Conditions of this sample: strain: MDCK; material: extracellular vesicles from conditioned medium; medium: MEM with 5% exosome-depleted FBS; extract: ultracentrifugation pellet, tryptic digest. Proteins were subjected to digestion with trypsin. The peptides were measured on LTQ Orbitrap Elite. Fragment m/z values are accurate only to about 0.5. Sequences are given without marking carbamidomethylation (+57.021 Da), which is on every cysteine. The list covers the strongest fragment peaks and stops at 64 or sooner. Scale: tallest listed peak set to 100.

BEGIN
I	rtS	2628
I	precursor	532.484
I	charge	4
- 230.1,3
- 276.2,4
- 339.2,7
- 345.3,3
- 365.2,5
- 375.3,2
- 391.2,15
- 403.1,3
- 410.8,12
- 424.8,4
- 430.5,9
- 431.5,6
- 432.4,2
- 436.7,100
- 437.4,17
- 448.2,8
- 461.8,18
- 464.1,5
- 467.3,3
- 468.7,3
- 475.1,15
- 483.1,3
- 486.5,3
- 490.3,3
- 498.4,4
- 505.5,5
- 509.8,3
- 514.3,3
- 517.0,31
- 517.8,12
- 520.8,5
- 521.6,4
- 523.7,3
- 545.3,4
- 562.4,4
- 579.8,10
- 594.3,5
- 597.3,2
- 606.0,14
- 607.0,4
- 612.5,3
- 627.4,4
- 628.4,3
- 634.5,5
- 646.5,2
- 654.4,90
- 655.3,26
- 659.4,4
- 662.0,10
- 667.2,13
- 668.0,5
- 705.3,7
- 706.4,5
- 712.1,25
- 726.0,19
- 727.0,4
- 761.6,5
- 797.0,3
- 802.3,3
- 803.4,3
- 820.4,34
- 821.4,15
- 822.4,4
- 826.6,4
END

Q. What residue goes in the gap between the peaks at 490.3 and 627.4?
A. The gap amounts to 137.1; the matching residue is histidine (H) at residue mass 137.1.

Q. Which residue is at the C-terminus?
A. Arginine, written R.

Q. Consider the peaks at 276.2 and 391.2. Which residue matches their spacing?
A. The spacing comes out at 115.0. That corresponds to aspartate (D), residue mass 115.0.

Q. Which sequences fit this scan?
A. KFDGPCDPCQGTHHDLSR (almost certain)

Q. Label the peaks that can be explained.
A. y3 at 375.3, y4 at 490.3, y5 at 627.4, y8++ at 461.8, y10++ at 606.0, y11++ at 654.4, y11+++ at 436.7, y12++ at 712.1, y12+++ at 475.1, y15+++ at 579.8, y17+++ at 667.2, b2 at 276.2, b3 at 391.2, b4 at 448.2, b5 at 545.3, b6 at 705.3, b7 at 820.4, b7++ at 410.8, y9-H2O++ at 517.0, b7 isotope at 821.4

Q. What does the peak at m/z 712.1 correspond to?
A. m/z 712.1 is y12++: the last 12 residues (DPCQGTHHDLSR), charge 2+.

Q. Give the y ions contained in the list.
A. y3, y4, y5, y8, y10, y11, y12, y15 and y17.

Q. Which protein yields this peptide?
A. Agrin (AGRN, A0A8C0Q319), residues 314 to 331; the same sequence is also encoded elsewhere (other genes: 3).

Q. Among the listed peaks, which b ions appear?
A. b2, b3, b4, b5, b6 and b7.